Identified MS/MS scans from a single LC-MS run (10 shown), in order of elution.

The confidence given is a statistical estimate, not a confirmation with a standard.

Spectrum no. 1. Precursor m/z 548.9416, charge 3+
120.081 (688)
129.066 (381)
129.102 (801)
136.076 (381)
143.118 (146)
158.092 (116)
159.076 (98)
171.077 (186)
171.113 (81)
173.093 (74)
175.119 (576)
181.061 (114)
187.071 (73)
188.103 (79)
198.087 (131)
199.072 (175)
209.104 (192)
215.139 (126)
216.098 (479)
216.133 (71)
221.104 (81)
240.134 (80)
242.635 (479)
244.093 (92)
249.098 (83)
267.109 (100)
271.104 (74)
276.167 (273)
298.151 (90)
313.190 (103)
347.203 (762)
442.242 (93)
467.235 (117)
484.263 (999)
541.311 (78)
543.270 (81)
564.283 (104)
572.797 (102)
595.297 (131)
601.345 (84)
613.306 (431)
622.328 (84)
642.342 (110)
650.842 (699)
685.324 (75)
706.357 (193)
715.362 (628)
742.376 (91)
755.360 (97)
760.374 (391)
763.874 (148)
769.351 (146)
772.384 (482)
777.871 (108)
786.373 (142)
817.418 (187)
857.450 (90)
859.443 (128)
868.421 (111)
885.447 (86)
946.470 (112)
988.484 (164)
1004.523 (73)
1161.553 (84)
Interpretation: TNEGVREVFEHATR (0.99)
Neutral mass: 1643.803 Da; Stretches of unproven order: none
Ion assignments: 120.081 (F immonium) | 158.092 (y1-NH3) | 159.076 (internal-EG-CO) | 173.093 (internal-AT) | 175.119 (y1) | 187.071 (internal-EG) | 188.103 (a2) | 198.087 (b2-H2O) | 199.072 (b2-NH3) | 209.104 (internal-HA) | 216.098 (b2) | 242.635 (y4^2) | 244.093 (internal-NE) | 249.098 (internal-EH-H2O) | 267.109 (internal-EH) | 276.167 (y2) | 298.151 (y5-H2O^2) | 347.203 (y3) | 442.242 (internal-EGVR) | 467.235 (y4-NH3) | 484.263 (y4) | 543.270 (prec-NH3^3) | 564.283 (y9-NH3^2) | 572.797 (y9^2) | 595.297 (y5-H2O) | 613.306 (y5) | 622.328 (y10^2) | 650.842 (y11^2) | 685.324 (b12^2) | 706.357 (y12-H2O^2) | 715.362 (y12^2) | 760.374 (y6) | 763.874 (y13-NH3^2) | 769.351 (b7-NH3) | 772.384 (y13^2) | 786.373 (b7) | 857.450 (a8) | 859.443 (y7) | 868.421 (b8-NH3) | 885.447 (b8) | 988.484 (y8) | 1161.553 (b10)

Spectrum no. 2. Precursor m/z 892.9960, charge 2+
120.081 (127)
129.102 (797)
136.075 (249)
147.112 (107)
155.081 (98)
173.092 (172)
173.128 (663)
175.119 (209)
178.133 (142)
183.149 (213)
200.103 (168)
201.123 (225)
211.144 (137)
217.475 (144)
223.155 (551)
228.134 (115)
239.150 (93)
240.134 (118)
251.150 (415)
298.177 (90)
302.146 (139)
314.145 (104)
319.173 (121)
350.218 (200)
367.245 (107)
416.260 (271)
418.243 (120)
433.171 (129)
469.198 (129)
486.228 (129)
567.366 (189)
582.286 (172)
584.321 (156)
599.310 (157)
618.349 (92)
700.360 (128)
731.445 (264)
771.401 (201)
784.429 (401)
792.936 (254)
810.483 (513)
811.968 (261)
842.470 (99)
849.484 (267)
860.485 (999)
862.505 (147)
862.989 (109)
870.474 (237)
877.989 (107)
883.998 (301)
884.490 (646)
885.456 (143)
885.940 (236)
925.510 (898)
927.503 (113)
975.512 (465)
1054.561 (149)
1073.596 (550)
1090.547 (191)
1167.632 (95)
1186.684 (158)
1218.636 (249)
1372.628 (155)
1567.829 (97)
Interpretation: TAAQNIIPSSTGAAKAVGK (0.85); or something unlisted (0.15)
Neutral mass: 1783.977 Da; Stretches of unproven order: A3-N5, P8-G18
Ion assignments: 129.102 (y1-H2O) | 147.112 (y1) | 155.081 (b2-H2O) | 173.092 (b2) | 469.198 (b5-NH3) | 486.228 (b5) | 582.286 (b6-NH3) | 599.310 (b6) | 842.470 (y18^2) | 883.998 (prec-H2O^2) | 884.490 (prec-NH3^2) | 1073.596 (y12) | 1186.684 (y13)

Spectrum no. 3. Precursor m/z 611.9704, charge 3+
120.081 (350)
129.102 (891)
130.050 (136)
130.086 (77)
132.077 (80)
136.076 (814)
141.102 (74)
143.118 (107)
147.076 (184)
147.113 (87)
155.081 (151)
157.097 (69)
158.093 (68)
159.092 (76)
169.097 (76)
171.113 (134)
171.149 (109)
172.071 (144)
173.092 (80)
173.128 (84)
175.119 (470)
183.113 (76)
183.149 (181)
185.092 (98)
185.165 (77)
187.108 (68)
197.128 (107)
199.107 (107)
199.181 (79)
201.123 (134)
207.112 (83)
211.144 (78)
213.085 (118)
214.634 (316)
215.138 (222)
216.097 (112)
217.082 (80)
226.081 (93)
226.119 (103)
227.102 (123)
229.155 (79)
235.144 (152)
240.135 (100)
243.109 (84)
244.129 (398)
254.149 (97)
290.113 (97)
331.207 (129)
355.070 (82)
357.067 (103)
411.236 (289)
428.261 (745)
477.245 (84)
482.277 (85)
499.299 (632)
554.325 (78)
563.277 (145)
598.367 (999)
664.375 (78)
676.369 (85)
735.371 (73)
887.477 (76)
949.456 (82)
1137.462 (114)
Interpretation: GGTYDKLDDDGVVAPGVR (0.90)
Neutral mass: 1832.889 Da; Stretches of unproven order: G1-T3, Y4-L7, D8-G11, G16-V17
Ion assignments: 129.102 (internal-GV-CO) | 136.076 (Y immonium) | 141.102 (internal-AP-CO) | 143.118 (internal-VA-CO) | 155.081 (internal-PG) | 157.097 (internal-GV) | 158.093 (y1-NH3) | 169.097 (internal-AP) | 171.113 (internal-VA) | 175.119 (y1) | 214.634 (y4^2) | 216.097 (b3) | 226.119 (internal-APG) | 244.129 (internal-DK) | 254.149 (internal-PGV) | 331.207 (y3) | 411.236 (y4-NH3) | 428.261 (y4) | 482.277 (y5-NH3) | 499.299 (y5) | 598.367 (y6) | 735.371 (b7) | 1137.462 (b11)

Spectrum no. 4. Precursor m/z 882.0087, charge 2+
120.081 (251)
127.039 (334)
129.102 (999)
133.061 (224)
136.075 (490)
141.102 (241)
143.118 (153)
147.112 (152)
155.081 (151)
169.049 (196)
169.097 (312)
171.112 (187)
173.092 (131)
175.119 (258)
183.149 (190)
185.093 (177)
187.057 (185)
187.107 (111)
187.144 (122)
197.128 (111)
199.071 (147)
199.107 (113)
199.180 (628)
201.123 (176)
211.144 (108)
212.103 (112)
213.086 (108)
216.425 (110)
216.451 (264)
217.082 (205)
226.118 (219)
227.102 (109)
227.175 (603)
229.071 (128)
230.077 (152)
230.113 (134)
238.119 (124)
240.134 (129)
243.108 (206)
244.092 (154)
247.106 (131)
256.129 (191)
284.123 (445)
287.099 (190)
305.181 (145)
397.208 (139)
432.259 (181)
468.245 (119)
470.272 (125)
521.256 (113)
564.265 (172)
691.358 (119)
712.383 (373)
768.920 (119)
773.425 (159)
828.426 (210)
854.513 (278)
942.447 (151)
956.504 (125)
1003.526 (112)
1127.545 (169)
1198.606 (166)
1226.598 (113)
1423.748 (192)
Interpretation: LILPGELAKHAVSEGTK (0.99)
Neutral mass: 1762.003 Da; Stretches of unproven order: P4-A8, A11-V12, S13-E14, G15-T16
Ion assignments: 129.102 (y1-H2O) | 147.112 (y1) | 199.180 (a2) | 227.175 (b2) | 284.123 (internal-PGE) | 305.181 (y3) | 397.208 (internal-LPGE) | 468.245 (internal-PGELA) | 521.256 (y5) | 691.358 (y7) | 712.383 (y14^2) | 768.920 (y15^2) | 828.426 (y8) | 956.504 (y9) | 1423.748 (y14)

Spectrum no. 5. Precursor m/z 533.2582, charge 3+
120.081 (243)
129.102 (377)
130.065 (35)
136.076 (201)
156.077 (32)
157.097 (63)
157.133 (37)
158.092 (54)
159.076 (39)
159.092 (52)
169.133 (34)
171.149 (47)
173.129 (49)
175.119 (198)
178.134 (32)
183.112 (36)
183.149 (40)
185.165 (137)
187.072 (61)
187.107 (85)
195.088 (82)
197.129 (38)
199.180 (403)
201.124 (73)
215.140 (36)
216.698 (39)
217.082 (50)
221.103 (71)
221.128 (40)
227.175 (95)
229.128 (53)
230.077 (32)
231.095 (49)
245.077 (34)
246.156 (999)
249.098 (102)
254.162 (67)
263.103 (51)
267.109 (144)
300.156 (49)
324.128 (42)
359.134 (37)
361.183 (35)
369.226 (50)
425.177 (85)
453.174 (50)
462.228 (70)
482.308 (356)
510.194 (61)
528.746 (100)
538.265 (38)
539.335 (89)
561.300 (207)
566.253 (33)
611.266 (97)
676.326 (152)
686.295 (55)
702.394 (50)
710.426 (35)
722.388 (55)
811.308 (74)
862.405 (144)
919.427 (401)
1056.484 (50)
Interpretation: ILADEHGWDVTDAR (0.99)
Neutral mass: 1596.753 Da; Stretches of unproven order: A3-E5
Ion assignments: 158.092 (y1-NH3) | 159.076 (internal-AD-CO) | 159.092 (W immonium) | 173.129 (internal-VT-CO) | 175.119 (y1) | 183.112 (internal-VT-H2O) | 187.072 (internal-AD) | 195.088 (internal-HG) | 199.180 (a2) | 201.124 (internal-VT) | 217.082 (internal-TD) | 227.175 (b2) | 229.128 (y2-NH3) | 245.077 (internal-DE) | 246.156 (y2) | 249.098 (internal-EH-H2O) | 267.109 (internal-EH) | 300.156 (internal-LAD) | 324.128 (internal-EHG) | 359.134 (internal-GWD) | 361.183 (y3) | 453.174 (internal-ADEH) | 462.228 (y4) | 528.746 (y9^2) | 561.300 (y5) | 676.326 (y6) | 686.295 (y12^2) | 862.405 (y7) | 919.427 (y8) | 1056.484 (y9)

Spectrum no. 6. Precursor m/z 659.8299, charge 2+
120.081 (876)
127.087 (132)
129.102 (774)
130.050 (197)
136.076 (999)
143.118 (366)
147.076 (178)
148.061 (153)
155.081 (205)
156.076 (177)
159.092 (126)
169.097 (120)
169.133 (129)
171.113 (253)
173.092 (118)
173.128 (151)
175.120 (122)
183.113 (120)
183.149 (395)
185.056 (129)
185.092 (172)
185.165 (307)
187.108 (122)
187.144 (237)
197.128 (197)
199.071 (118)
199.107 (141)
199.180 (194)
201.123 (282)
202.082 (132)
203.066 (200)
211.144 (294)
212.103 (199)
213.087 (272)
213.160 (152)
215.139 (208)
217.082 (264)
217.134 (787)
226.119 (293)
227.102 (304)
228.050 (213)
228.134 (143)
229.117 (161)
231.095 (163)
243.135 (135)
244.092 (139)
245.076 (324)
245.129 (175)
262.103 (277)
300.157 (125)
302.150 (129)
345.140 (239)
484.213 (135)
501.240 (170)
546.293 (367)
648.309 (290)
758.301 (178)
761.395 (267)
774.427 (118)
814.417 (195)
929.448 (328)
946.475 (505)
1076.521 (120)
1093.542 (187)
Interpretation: AGPFGQLFRPDN (0.99)
Neutral mass: 1317.645 Da; Stretches of unproven order: A1-P3, G5-Q6, P10-N12
Ion assignments: 120.081 (F immonium) | 226.119 (b3) | 302.150 (internal-GPF) | 345.140 (y3) | 484.213 (y4-NH3) | 501.240 (y4) | 648.309 (y5) | 761.395 (y6) | 929.448 (y8-NH3) | 946.475 (y8) | 1076.521 (y9-NH3) | 1093.542 (y9)

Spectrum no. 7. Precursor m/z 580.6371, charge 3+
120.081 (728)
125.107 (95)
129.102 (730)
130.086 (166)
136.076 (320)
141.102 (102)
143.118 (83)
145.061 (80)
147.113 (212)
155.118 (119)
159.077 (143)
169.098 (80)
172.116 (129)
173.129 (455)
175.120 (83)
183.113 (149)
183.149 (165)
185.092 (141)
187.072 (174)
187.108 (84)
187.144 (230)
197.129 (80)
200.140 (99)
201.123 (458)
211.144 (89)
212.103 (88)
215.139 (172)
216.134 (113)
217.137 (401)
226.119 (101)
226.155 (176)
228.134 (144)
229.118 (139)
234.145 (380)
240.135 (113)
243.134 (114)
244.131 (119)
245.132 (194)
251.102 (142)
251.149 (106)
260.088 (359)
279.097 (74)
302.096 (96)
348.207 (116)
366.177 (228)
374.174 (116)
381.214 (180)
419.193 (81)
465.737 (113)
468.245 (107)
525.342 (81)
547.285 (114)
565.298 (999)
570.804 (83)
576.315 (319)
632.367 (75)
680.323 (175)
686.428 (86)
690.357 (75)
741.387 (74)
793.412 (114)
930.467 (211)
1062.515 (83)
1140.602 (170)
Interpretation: LSGDLNPLHIDPSFSK (0.99)
Neutral mass: 1738.889 Da; Stretches of unproven order: L1-S2, G3-N6, P7-L8
Ion assignments: 120.081 (F immonium) | 129.102 (y1-H2O) | 130.086 (y1-NH3) | 145.061 (internal-SG) | 147.113 (y1) | 173.129 (a2) | 183.113 (b2-H2O) | 183.149 (internal-PL-CO) | 185.092 (internal-PS) | 200.140 (internal-LN-CO) | 201.123 (b2) | 211.144 (internal-PL) | 212.103 (internal-NP) | 216.134 (y2-H2O) | 228.134 (internal-LN) | 229.118 (internal-DL) | 234.145 (y2) | 240.135 (b3-H2O) | 251.149 (internal-LH) | 260.088 (internal-SGD) | 366.177 (internal-HID) | 381.214 (y3) | 419.193 (internal-PSFS) | 465.737 (y8^2) | 468.245 (y4) | 547.285 (y5-H2O) | 565.298 (y5) | 570.804 (y10^2) | 576.315 (internal-PLHID) | 680.323 (y6) | 793.412 (y7) | 930.467 (y8) | 1140.602 (y10)

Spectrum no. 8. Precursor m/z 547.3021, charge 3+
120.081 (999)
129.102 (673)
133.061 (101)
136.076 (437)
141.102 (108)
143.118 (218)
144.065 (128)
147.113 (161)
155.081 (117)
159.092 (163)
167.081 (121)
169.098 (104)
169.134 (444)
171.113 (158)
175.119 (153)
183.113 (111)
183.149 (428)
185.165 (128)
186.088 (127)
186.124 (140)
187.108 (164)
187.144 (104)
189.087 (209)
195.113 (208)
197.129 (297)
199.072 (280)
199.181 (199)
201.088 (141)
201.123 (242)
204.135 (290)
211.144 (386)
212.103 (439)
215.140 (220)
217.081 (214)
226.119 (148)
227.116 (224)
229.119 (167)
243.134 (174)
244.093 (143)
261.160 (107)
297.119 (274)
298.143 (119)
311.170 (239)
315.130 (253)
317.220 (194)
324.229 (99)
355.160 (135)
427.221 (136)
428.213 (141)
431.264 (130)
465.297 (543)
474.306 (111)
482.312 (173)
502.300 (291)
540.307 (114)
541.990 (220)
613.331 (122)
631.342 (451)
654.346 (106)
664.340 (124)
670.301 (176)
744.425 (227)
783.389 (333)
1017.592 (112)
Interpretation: LPITDNELIEANLGK (0.99)
Protein: 60S ribosomal protein (AA0117_g6745, A0A177D905); Neutral mass: 1638.884 Da; Stretches of unproven order: L1-P2, T4-D5
Ion assignments: 129.102 (y1-H2O) | 147.113 (y1) | 183.149 (a2) | 186.124 (y2-H2O) | 187.108 (y2-NH3) | 204.135 (y2) | 211.144 (b2) | 297.119 (internal-EAN-H2O) | 315.130 (internal-EAN) | 317.220 (y3) | 324.229 (b3) | 427.221 (internal-PITD) | 428.213 (internal-IEAN) | 431.264 (y4) | 502.300 (y5) | 540.307 (b5) | 613.331 (y6-H2O) | 631.342 (y6) | 654.346 (b6) | 670.301 (internal-PITDNE) | 744.425 (y7) | 783.389 (b7)

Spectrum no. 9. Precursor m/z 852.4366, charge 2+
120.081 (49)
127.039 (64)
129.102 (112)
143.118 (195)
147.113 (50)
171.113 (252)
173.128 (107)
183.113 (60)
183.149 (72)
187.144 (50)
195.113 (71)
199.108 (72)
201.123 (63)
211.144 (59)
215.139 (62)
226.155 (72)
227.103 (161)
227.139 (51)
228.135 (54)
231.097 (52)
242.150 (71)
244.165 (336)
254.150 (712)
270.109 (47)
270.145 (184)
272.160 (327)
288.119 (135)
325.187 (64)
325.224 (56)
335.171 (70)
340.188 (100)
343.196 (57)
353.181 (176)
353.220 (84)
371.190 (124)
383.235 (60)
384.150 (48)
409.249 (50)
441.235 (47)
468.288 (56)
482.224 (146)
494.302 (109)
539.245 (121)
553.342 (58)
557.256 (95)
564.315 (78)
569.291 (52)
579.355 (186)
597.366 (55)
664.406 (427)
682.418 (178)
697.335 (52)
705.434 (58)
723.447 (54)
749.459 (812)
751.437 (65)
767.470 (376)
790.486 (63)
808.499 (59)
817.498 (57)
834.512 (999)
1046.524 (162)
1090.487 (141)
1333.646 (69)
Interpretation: AVTVPELTQQMFDPK (0.90)
Neutral mass: 1702.859 Da; Stretches of unproven order: A1-V2, P5-D13
Ion assignments: 120.081 (F immonium) | 129.102 (y1-H2O) | 143.118 (a2) | 147.113 (y1) | 171.113 (b2) | 226.155 (y2-H2O) | 227.139 (y2-NH3) | 244.165 (y2) | 254.150 (b3-H2O) | 272.160 (b3) | 325.187 (internal-LTQ-H2O) | 340.188 (internal-PEL) | 343.196 (internal-LTQ) | 353.220 (b4-H2O) | 441.235 (internal-PELT) | 569.291 (internal-PELTQ) | 1333.646 (y11)

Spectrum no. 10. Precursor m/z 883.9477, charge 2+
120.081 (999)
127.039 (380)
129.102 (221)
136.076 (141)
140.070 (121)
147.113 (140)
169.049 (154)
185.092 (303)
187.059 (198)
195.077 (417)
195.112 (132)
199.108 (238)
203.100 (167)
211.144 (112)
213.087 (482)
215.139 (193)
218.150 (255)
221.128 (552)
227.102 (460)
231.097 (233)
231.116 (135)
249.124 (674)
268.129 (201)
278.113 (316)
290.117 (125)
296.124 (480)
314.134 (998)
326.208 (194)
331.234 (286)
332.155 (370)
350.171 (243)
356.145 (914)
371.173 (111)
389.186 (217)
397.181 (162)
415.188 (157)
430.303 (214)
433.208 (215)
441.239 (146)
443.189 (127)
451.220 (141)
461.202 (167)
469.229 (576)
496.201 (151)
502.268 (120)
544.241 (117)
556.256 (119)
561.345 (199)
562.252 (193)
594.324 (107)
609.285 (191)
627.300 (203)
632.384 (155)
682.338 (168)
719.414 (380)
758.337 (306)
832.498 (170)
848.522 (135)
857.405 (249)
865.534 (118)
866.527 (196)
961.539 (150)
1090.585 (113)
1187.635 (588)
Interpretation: ETTFTPEEISAMVLAK (0.99)
Protein: Endoplasmic reticulum chaperone BIP (AA0117_g6657, A0A177D9G3); Neutral mass: 1765.881 Da; Stretches of unproven order: E1-T2, T3-T5
Ion assignments: 120.081 (F immonium) | 129.102 (y1-H2O) | 147.113 (y1) | 203.100 (a2) | 213.087 (b2-H2O) | 218.150 (y2) | 231.097 (b2) | 290.117 (internal-SAM) | 314.134 (b3-H2O) | 331.234 (y3) | 350.171 (internal-TTF) | 356.145 (internal-PEE) | 389.186 (internal-SAMV) | 430.303 (y4) | 451.220 (internal-TTFT) | 461.202 (b4-H2O) | 469.229 (internal-PEEI) | 561.345 (y5) | 562.252 (b5-H2O) | 594.324 (y11^2) | 627.300 (internal-PEEISA) | 632.384 (y6) | 719.414 (y7) | 832.498 (y8) | 961.539 (y9) | 1090.585 (y10) | 1187.635 (y11)

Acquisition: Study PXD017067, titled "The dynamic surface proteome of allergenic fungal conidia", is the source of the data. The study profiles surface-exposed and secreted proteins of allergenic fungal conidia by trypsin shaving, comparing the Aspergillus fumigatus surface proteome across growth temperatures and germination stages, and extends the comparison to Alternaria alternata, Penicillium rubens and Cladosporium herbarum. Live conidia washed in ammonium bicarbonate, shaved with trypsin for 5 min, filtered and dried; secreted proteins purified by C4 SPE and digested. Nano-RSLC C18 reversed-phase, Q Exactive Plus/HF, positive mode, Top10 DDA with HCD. Experimental condition: organism: Alternaria alternata; material: resting conidia. The proteins had been digested by trypsin.